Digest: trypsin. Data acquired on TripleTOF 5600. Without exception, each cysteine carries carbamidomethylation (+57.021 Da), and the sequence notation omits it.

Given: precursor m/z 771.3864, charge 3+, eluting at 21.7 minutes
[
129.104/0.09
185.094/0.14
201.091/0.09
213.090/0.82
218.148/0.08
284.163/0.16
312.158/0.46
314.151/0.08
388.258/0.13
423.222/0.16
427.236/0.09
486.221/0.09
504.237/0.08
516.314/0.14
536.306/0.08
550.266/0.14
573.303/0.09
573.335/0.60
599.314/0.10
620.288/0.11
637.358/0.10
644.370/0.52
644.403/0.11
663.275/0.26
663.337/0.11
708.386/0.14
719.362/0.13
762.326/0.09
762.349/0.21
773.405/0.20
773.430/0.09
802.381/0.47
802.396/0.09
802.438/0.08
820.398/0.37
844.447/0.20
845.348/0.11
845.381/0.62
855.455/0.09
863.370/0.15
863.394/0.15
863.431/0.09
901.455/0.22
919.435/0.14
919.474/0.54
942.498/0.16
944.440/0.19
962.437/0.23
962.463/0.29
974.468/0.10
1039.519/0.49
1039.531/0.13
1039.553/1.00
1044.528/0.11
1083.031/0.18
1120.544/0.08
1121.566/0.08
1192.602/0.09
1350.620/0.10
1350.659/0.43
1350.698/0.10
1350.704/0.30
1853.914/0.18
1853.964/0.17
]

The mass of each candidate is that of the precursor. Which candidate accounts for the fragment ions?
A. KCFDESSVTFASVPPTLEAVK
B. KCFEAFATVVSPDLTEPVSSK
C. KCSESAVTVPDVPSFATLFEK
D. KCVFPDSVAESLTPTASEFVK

Best fit: C

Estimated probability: 99%
Peak assignments: 1039.553 = y(9), 845.381 = b(8)-18, 312.158 = int(VPD), 962.463 = b(9), 663.275 = b(6), 762.349 = b(7), 944.440 = b(9)-18, 284.163 = int(VPS), 423.222 = y(3), 942.498 = y(8), 863.394 = b(8), 708.386 = y(6), 1350.698 = y(12), 637.358 = y(5), 855.455 = y(7), 536.306 = y(4), 1121.566 = y(10)-17